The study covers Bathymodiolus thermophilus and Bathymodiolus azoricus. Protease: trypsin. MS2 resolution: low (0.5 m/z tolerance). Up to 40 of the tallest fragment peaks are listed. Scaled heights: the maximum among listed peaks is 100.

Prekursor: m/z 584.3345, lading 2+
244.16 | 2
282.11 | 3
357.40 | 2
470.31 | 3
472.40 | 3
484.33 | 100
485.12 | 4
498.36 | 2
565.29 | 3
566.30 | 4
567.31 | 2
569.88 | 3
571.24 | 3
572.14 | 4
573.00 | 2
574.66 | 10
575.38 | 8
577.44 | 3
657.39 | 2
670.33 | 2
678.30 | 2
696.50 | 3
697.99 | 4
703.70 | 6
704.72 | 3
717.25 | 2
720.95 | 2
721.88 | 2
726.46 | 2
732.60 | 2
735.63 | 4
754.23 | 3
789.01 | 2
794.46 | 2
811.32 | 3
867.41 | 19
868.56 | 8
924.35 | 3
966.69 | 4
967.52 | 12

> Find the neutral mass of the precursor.
It comes to 1166.654 Da, via (m/z − 1.00728) × 2.

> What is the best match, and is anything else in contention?
- SLPAEVVDLPK: 0.99

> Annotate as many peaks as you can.
244.16 = y2, 472.40 = y4, 484.33 = y9²⁺, 571.24 = y5, 575.38 = precursor-H2O²⁺, 670.33 = y6, 678.30 = b7-H2O, 696.50 = b7, 811.32 = b8, 924.35 = b9, 967.52 = y9

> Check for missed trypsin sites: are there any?
No missed cleavages.

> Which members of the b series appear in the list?
b7, b8 and b9.

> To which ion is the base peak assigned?
Peak m/z 484.33 -> y9²⁺: the last 9 residues (PAEVVDLPK), charge 2+.